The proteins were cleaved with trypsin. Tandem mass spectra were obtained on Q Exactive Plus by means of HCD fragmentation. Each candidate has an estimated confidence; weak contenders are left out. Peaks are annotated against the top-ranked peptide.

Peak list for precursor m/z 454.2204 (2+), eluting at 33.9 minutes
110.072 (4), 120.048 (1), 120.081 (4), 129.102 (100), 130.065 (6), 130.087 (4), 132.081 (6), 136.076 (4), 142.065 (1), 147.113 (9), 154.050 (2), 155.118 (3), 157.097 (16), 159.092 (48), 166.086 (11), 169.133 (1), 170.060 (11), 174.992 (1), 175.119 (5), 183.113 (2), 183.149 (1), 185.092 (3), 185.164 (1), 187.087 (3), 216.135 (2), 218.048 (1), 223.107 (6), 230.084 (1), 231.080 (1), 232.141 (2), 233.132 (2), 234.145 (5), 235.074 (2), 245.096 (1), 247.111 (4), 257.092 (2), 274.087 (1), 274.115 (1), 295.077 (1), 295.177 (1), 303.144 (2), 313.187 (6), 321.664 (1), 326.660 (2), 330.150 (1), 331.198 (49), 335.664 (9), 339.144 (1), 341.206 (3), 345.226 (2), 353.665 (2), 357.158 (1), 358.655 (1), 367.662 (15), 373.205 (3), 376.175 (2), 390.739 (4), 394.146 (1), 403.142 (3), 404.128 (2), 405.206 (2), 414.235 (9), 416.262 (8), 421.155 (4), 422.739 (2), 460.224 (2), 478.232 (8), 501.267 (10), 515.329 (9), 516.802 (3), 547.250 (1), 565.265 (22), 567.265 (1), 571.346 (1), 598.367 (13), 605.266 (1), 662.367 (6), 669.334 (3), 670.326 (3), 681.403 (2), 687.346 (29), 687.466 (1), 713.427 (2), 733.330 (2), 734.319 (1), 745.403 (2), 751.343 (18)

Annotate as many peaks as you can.
y1 +K (147.11), y2 +S (234.15), y3 +P (331.20), y4 +M[Oxidation] (478.23), y5 +S (565.27), y6 +W (751.34), y6^2 (376.18), b2 +GV (157.10), y1-NH3 (130.09), y2-H2O (216.14), y3-H2O (313.19), y4-CH4SO (414.24), y4-H2O (460.22), y5-CH4SO (501.27), y5-H2O (547.25), y6-CH4SO (687.35), y6-H2O (733.33), y6-NH3 (734.32), y6-NH3^2 (367.66), a2 (129.10), internal PS (185.09), internal SM[Oxidation] (235.07), internal M[Oxidation]P (245.10), internal WSM[Oxidation]-H2O (403.14), internal WSM[Oxidation] (421.16), imm. W (159.09)

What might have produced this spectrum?
1) GVWSM[Oxidation]PSK: 0.99

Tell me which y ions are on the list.
y1, y2, y3, y4, y5 and y6.

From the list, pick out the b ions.
b2.

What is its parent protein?
Palmitoyl-protein thioesterase ABHD10, mitochondrial (ABHD10, Q9NUJ1), residues 201 to 208.